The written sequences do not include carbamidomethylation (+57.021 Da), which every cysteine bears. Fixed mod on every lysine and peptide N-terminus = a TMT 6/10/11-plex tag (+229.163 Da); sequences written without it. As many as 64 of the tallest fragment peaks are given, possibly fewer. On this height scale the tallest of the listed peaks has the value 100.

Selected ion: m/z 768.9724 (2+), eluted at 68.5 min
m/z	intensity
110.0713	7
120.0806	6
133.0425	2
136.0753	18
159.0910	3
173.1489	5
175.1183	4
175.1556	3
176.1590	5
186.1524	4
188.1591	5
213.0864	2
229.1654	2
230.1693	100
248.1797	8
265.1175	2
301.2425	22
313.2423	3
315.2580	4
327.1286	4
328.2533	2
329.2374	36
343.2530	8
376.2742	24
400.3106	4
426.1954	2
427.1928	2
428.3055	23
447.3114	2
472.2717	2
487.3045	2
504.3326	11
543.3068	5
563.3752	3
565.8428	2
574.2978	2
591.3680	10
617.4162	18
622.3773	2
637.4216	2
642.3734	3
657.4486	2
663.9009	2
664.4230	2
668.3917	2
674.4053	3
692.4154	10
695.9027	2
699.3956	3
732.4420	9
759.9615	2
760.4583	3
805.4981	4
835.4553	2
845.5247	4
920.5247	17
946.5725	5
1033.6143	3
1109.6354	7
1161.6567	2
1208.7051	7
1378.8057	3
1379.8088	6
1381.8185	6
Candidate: VVYTIDIQK [0.99]
Modified residues: only the fixed ones | Formula: C66[13C]8H123N13[15N]2O19 | Calculated mass: 1535.9329 Da | Error: -1.7 ppm | Intensity explained: 73% | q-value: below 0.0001 | Protein: BRCA1-A complex subunit Abraxas 1 (Abraxas1, Q8BPZ8) | Location: 55-63 | Measured neutral mass: 1535.930 Da
Peak identities:
110.0713	7	unassigned
120.0806	6	unassigned
133.0425	2	unassigned
136.0753	18	imm Y
159.0910	3	unassigned
173.1489	5	unassigned
175.1183	4	unassigned
175.1556	3	unassigned
176.1590	5	unassigned
186.1524	4	unassigned
188.1591	5	unassigned
213.0864	2	unassigned
229.1654	2	unassigned
230.1693	100	tag ion
248.1797	8	unassigned
265.1175	2	internal YT
301.2425	22	a1
313.2423	3	unassigned
315.2580	4	unassigned
327.1286	4	unassigned
328.2533	2	unassigned
329.2374	36	b1
343.2530	8	unassigned
376.2742	24	y1
400.3106	4	a2
426.1954	2	unassigned
427.1928	2	unassigned
428.3055	23	b2
447.3114	2	unassigned
472.2717	2	unassigned
487.3045	2	y2-NH3
504.3326	11	y2
543.3068	5	unassigned
563.3752	3	a3
565.8428	2	unassigned
574.2978	2	unassigned
591.3680	10	b3
617.4162	18	y3
622.3773	2	unassigned
637.4216	2	unassigned
642.3734	3	unassigned
657.4486	2	unassigned
663.9009	2	unassigned
664.4230	2	a4
668.3917	2	unassigned
674.4053	3	b4-H2O
692.4154	10	b4
695.9027	2	unassigned
699.3956	3	unassigned
732.4420	9	y4
759.9615	2	p-H2O++
760.4583	3	p-NH3++
805.4981	4	b5
835.4553	2	unassigned
845.5247	4	y5
920.5247	17	b6
946.5725	5	y6
1033.6143	3	b7
1109.6354	7	y7
1161.6567	2	b8
1208.7051	7	y8
1378.8057	3	unassigned
1379.8088	6	unassigned
1381.8185	6	unassigned

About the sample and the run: Origin (species): Mus musculus. Conditions of this sample: material: CD4+ T cell blasts; extract: streptavidin affinity purification; mixed: p110δ-AviTag vs control pull-down, unstimulated vs TCR-stimulated. The digest was prepared with trypsin. Instrument and fragmentation method: Q Exactive Plus, HCD.